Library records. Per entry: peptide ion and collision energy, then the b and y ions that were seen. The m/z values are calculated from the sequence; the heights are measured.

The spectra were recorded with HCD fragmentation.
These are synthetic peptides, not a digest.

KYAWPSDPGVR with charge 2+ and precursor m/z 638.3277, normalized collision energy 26
175.119 3 y1
292.166 4 b2
363.203 5 b3
364.190 1 y7++
428.262 100 y4
457.230 1 y8++
549.282 19 b4
574.280 1 y10++
630.321 4 y6
646.335 1 b5
727.373 47 y7
848.394 52 b7
913.453 11 y8
984.490 19 y9
1002.468 1 b9
1101.536 1 b10
1147.553 10 y10

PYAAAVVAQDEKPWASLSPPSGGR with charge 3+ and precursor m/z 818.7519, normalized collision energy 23
175.119 8 y1
261.123 63 b2
285.653 16 y6++
332.160 66 b3
403.198 45 b4
473.247 8 y5
474.235 77 b5
570.299 94 y6
573.303 84 b6
606.312 39 y12++
657.331 62 y7
670.359 13 y13++
670.846 13 b13++
672.372 50 b7
734.881 21 y14++
743.409 22 b8
770.416 18 y8
792.394 26 y15++
799.404 15 b15++
842.920 10 b16++
856.424 27 y16++
857.448 50 y9
871.467 13 b9
891.942 90 y17++
899.462 15 b17++
928.485 18 y10
941.476 100 y18++
942.978 35 b18++
986.494 9 b10
991.010 51 y19++
991.505 63 b19++
1026.529 42 y20++
1062.048 39 y21++
1097.566 80 y22++
1114.564 9 y11
1115.537 11 b11
1179.098 20 y23++
1211.617 35 y12
1243.632 11 b12

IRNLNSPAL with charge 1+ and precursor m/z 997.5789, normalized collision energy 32
270.192 6 b2
300.192 20 y3
384.235 9 b3
387.224 8 y4
497.319 4 b4
611.362 10 b5
698.394 15 b6
866.484 6 b8
884.495 100 y8

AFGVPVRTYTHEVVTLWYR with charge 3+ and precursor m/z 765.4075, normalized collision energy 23
175.119 8 y1
219.113 9 b2
276.134 14 b3
375.203 16 b4
524.262 4 y3
601.819 13 y9++
615.325 20 b11++
637.346 3 y4
679.846 49 b12++
729.380 46 b13++
733.875 3 y11++
738.393 19 y5
778.915 31 b14++
829.438 9 b15++
837.462 19 y6
936.530 23 y7
960.510 100 y15++
1038.555 25 y17++
1065.573 9 y8
1092.584 5 b10

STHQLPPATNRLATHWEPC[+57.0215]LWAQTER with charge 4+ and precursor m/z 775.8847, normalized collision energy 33
175.119 14 y1
189.087 2 b2
304.162 3 y2
326.146 27 b3
395.696 2 y6++
405.209 7 y3
454.204 58 b4
532.253 3 y8++
533.268 23 y4
542.622 4 b15+++
567.289 46 b5
580.779 54 y9++
602.315 6 b11++
604.305 39 y5
604.648 3 b16+++
647.662 15 b17+++
694.376 3 b13++
723.353 6 y17+++
733.357 4 b19+++
744.900 19 b14++
790.384 53 y6
813.066 4 y20+++
813.429 23 b15++
832.431 3 b8
845.417 28 y21+++
883.111 4 y22+++
892.912 10 y14++
903.468 31 y7
906.469 5 b16++
970.990 11 b17++
971.484 15 y24+++
1063.499 19 y8
1160.552 100 y9
1219.095 9 y20++
1267.621 9 y21++
1289.594 15 y10
1475.674 3 y11

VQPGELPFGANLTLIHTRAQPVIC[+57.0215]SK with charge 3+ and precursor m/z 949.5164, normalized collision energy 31
147.113 9 y1
228.134 34 b2
234.145 4 y2
394.175 18 y3
507.260 10 y4
511.251 3 b5
624.335 5 b6
703.381 18 y6
705.388 6 y12++
812.454 4 y14++
902.476 4 y8
926.017 6 y16++
961.536 5 y17++
990.046 14 y18++
996.515 4 b10
1063.581 8 y19++
1112.107 100 y20++
1159.625 5 y10
1168.649 13 y21++
1261.681 7 y23++
1296.684 12 y11
1310.207 34 y24++
1409.768 5 y12
1522.852 5 y13
1623.900 4 y14

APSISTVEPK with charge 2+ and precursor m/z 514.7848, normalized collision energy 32
147.113 7 y1
169.097 29 b2
244.166 75 y2
256.129 19 b3
330.682 1 y6++
369.213 4 b4
373.208 7 y3
387.224 1 y7++
456.245 1 b5
472.277 6 y4
479.266 100 y9++
573.324 13 y5
656.361 1 b7
660.356 73 y6
773.440 32 y7
785.404 2 b8
860.472 93 y8
957.525 8 y9

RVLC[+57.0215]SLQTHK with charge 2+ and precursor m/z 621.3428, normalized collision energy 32
147.113 42 y1
284.172 67 y2
365.207 6 b6++
369.261 9 b3
385.219 36 y3
429.237 5 b7++
479.761 12 b8++
513.278 8 y4
529.292 6 b4
548.290 47 b9++
616.324 18 b5
729.408 30 b6
857.466 73 b7
873.425 6 y7
958.514 100 b8
1095.573 32 b9

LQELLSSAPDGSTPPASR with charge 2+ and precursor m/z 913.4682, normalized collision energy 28
175.119 4 y1
242.150 23 b2
262.151 2 y2
371.193 38 b3
430.241 5 y4
484.277 26 b4
527.294 34 y5
597.361 10 b5
628.341 6 y6
684.393 4 b6
772.395 23 y8
842.462 7 b8
887.422 4 y9
984.474 100 y10
1055.512 23 y11
1142.544 25 y12
1229.576 43 y13
1342.660 20 y14
1455.744 6 y15
1584.786 7 y16

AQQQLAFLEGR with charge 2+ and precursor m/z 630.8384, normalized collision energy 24
175.119 15 y1
200.103 71 b2
232.140 37 y2
328.162 19 b3
361.183 26 y3
456.220 24 b4
474.267 31 y4
531.291 42 y9++
569.304 31 b5
595.320 8 y10++
621.336 72 y5
640.341 17 b6
692.373 97 y6
805.457 74 y7
933.515 72 y8
1029.536 7 b9
1061.574 100 y9